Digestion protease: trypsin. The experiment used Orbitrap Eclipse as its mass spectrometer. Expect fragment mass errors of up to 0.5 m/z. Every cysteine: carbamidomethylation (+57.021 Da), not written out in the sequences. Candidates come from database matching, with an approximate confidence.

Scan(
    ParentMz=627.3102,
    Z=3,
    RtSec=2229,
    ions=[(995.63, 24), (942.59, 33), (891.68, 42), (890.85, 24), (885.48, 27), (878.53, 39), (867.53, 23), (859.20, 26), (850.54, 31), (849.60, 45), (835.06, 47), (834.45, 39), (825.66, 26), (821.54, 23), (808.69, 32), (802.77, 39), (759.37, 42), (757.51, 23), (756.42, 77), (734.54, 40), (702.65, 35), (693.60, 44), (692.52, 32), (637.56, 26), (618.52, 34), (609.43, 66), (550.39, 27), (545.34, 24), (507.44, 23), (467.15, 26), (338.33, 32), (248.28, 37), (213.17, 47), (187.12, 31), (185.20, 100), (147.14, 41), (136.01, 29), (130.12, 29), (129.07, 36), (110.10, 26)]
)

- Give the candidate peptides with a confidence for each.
  VLSLHETSAGEM(ox)TM(ox)LTK
ID confidence: 99%

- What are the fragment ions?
  imm. H	110.10
y1	147.14
a2	185.20
b2	213.17
y2	248.28
y9++	507.44
b5	550.39
y5	609.43
y13++	734.54
y6	756.42
y6 M+1	757.51
y15-H2O++	825.66
y15++	834.45
b8 or b16++	867.53
y7	885.48
y16++	890.85
y8	942.59
b10	995.63

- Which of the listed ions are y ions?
  y1, y2, y5, y6, y7, y8, y9, y13, y15 and y16.

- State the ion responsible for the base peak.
  Assignment for m/z 185.20: a2, i.e. the first 2 residues (VL), charge 1+, minus CO.

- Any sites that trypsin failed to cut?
  Missed sites: 0.